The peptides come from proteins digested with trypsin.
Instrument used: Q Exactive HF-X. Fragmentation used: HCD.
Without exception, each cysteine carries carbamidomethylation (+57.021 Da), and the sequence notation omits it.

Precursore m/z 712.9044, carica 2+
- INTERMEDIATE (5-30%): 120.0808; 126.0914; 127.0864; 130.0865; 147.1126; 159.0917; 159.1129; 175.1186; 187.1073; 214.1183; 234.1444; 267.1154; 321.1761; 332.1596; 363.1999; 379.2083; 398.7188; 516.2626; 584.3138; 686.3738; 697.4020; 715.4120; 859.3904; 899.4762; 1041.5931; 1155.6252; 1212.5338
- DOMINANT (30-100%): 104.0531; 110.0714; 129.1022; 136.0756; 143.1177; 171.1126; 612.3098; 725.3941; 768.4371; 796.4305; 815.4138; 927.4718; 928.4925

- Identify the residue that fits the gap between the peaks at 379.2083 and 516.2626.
  The difference is 137.0543, which corresponds to histidine (H), residue mass 137.0589.

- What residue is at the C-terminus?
  Arginine (R).

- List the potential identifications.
  AVVNLLEK(ac)HFGR (99%)

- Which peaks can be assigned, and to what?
  immonium H at 110.0714, immonium F at 120.0808, immonium K(ac)-NH3 at 126.0914, a2 at 143.1177, b2 at 171.1126, y1 at 175.1186, y3 at 379.2083, y4 at 516.2626, y5 at 686.3738, y6 at 815.4138, y7 at 928.4925, y9 at 1155.6252